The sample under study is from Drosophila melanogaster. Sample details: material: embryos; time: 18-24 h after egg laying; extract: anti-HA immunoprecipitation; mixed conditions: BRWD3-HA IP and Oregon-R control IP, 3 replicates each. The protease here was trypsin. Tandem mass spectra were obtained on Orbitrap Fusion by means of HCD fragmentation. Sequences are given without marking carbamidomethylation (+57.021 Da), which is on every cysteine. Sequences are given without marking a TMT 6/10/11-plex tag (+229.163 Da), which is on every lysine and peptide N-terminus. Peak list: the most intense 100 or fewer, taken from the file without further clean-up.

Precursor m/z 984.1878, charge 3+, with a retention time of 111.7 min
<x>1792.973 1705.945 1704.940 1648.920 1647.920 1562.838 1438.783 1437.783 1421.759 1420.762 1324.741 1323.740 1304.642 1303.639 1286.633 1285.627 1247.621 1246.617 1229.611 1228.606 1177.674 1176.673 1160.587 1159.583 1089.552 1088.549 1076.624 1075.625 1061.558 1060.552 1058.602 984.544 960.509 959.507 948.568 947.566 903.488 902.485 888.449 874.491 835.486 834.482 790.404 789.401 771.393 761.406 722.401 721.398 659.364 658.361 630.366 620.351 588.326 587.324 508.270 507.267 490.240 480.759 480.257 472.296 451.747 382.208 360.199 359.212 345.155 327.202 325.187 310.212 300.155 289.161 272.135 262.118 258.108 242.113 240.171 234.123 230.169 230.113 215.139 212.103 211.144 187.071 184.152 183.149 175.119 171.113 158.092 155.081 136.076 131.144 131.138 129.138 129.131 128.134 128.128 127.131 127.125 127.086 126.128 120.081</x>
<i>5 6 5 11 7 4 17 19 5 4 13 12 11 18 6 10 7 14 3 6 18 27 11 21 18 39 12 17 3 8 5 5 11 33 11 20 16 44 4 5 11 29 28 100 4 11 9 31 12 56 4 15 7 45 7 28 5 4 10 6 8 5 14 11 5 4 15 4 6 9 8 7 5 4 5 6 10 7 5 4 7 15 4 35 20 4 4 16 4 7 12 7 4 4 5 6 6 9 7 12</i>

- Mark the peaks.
  175.119 -> y1 +R; 289.161 -> y2 +N; 360.199 -> y3 +A; 507.267 -> y4 +F; 620.351 -> y5 +L; 721.398 -> y6 +T; 834.482 -> y7 +L; 947.566 -> y8 +L; 1075.625 -> y9 +Q; 1176.673 -> y10 +T; 1323.740 -> y11 +F; 1437.783 -> y12 +N; 1647.920 -> y14 +PI; 1704.940 -> y15 +G; 359.212 -> b1 +E; 472.296 -> b2 +L; 587.324 -> b3 +D; 658.361 -> b4 +A; 789.401 -> b5 +M; 902.485 -> b6 +L; 959.507 -> b7 +G; 1088.549 -> b8 +E; 1159.583 -> b9 +A; 1246.617 -> b10 +S; 1303.639 -> b11 +G; 158.092 -> y1-NH3; 272.135 -> y2-NH3; 490.240 -> y4-NH3; 1058.602 -> y9-NH3; 1420.762 -> y12-NH3; 771.393 -> b5-H2O; 1228.606 -> b10-H2O; 1285.627 -> b11-H2O; 630.366 -> a4; 761.406 -> a5; 874.491 -> a6; 1060.552 -> a8; 127.086 -> internal-GP-CO; 155.081 -> internal-GP; 171.113 -> internal-LG; 183.149 -> internal-PI-CO; 187.071 -> internal-DA; 211.144 -> internal-PI; 212.103 -> internal-TQ-H2O; 215.139 -> internal-LT; 230.113 -> internal-TQ; 234.123 -> internal-NF-CO; 242.113 -> internal-SGP; 258.108 -> internal-GEA; 262.118 -> internal-NF; 300.155 -> internal-LDA; 325.187 -> internal-PIN; 382.208 -> internal-GPIN; 120.081 -> F immonium; 230.169 -> whole tag; 126.128 -> tag reporter; 127.125 -> tag reporter; 127.131 -> tag reporter; 128.128 -> tag reporter; 128.134 -> tag reporter; 129.131 -> tag reporter; 129.138 -> tag reporter; 131.138 -> tag reporter; 131.144 -> tag reporter; 184.152 -> internal-PI-CO isotope; 508.270 -> y4 isotope; 588.326 -> b3 isotope; 659.364 -> b4 isotope; 722.401 -> y6 isotope; 790.404 -> b5 isotope; 835.486 -> y7 isotope; 903.488 -> b6 isotope; 948.568 -> y8 isotope; 960.509 -> b7 isotope; 1061.558 -> a8 isotope; 1076.624 -> y9 isotope; 1089.552 -> b8 isotope; 1160.587 -> b9 isotope; 1177.674 -> y10 isotope; 1229.611 -> b10-H2O isotope; 1247.621 -> b10 isotope; 1286.633 -> b11-H2O isotope; 1304.642 -> b11 isotope; 1324.741 -> y11 isotope; 1421.759 -> y12-NH3 isotope; 1438.783 -> y12 isotope; 1648.920 -> y14 isotope; 1705.945 -> y15 isotope

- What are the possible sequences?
  ELDAMLGEASGPINFTQLLTLFANR
Match probability: 0.99

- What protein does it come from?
  Myosin regulatory light chain 2 (Mlc2, P18432), residues 115 to 139; number of other genes with the same peptide: 1.